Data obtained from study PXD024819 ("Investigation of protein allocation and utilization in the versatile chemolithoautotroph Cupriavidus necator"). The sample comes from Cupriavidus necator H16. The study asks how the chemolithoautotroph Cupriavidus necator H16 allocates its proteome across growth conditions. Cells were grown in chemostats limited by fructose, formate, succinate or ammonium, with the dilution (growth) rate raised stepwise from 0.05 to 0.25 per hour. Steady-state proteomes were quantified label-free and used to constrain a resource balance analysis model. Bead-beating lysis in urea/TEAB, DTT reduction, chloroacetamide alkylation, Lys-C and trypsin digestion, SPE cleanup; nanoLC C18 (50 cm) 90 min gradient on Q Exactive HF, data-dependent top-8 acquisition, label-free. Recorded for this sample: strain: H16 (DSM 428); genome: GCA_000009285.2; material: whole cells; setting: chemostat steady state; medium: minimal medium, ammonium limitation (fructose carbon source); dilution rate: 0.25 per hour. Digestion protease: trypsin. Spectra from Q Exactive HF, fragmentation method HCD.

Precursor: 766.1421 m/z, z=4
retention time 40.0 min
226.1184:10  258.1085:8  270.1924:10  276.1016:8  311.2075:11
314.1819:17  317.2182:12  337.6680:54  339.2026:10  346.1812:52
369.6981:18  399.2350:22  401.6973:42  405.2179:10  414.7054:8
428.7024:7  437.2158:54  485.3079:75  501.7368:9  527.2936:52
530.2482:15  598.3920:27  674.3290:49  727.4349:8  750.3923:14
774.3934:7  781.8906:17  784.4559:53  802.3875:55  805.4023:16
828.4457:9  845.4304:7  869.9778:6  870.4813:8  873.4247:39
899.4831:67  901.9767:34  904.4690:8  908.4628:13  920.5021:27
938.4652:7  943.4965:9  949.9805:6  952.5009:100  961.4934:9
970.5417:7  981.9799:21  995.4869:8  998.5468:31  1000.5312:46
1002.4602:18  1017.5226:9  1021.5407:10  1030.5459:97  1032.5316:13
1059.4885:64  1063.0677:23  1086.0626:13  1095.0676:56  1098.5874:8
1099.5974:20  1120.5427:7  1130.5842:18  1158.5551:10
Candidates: {"RIEQM(ox)QAEGVTFRPGVM(ox)VTDGELPAGIK": "99%"}
Modifications: oxidation on M5 and oxidation on M17
Elemental formula: C131H217N37O43S2
Precursor error: +0.7 ppm
Share of listed intensity explained: 91%
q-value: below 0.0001
Protein match: Glutamate synthase [NADPH] small chain (gltD, Q0K673)
Protein positions: 199-226
Taxon: Cupriavidus necator
Neutral mass: 3060.539 Da
Order taken from the database: R1-I2, P14-V16, P24-A25, G26-K28
Annotation:
226.1184:10[PAG internal]  258.1085:8[EQ internal]  270.1924:10[b2]  276.1016:8[QM(ox) internal]  311.2075:11[unassigned]
314.1819:17[unassigned]  317.2182:12[y3]  337.6680:54[b5 2+]  339.2026:10[LPAG internal]  346.1812:52[VM(ox)V internal]
369.6981:18[unassigned]  399.2350:22[b3]  401.6973:42[b6 2+]  405.2179:10[unassigned]  414.7054:8[unassigned]
428.7024:7[b7-NH3 2+]  437.2158:54[b7 2+]  485.3079:75[y5]  501.7368:9[b8 2+]  527.2936:52[b4]
530.2482:15[b9 2+]  598.3920:27[y6]  674.3290:49[b5]  727.4349:8[y7]  750.3923:14[y15 2+]
774.3934:7[a6]  781.8906:17[b13 2+]  784.4559:53[y8]  802.3875:55[b6]  805.4023:16[unassigned]
828.4457:9[y16 2+]  845.4304:7[a7]  869.9778:6[y17-CH4SO 2+]  870.4813:8[y17-CH4SO 2+ isotope]  873.4247:39[b7]
899.4831:67[y9]  901.9767:34[y17 2+]  904.4690:8[unassigned]  908.4628:13[b16 2+]  920.5021:27[y18-CH4SO 2+]
938.4652:7[b8-CH4SO]  943.4965:9[y18-H2O 2+]  949.9805:6[unassigned]  952.5009:100[y18 2+]  961.4934:9[unassigned]
970.5417:7[unassigned]  981.9799:21[b17 2+]  995.4869:8[b9-CH4SO]  998.5468:31[y20-CH4SO 2+]  1000.5312:46[y10]
1002.4602:18[b8]  1017.5226:9[unassigned]  1021.5407:10[y20-H2O 2+]  1030.5459:97[y20 2+]  1032.5316:13[unassigned]
1059.4885:64[b9]  1063.0677:23[y21-CH4SO 2+]  1086.0626:13[y21-H2O 2+]  1095.0676:56[y21 2+]  1098.5874:8[y22-CH4SO 2+]
1099.5974:20[y11]  1120.5427:7[unassigned]  1130.5842:18[y22 2+]  1158.5551:10[b10]